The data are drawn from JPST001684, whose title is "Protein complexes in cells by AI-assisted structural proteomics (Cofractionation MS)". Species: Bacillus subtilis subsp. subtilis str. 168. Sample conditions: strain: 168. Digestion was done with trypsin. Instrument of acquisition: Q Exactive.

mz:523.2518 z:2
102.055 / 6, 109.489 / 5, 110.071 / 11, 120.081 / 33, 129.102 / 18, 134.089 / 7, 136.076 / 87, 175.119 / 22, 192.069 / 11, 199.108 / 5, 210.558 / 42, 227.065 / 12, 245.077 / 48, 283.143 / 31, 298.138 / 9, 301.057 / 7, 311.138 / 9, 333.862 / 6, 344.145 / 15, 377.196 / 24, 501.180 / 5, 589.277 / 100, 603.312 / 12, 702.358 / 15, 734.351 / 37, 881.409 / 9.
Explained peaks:
m/z 175.119: y1
m/z 377.196: y3
m/z 589.277: y5
m/z 702.358: y6
m/z 245.077: b2
m/z 344.145: b3
m/z 227.065: b2-H2O
m/z 102.055: a1
Putative peptide: EDVLPDAMR
Conf.: 0.99
Precursor error: -1.9 ppm
Bond coverage: 5 of 8
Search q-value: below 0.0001
Species: Bacillus subtilis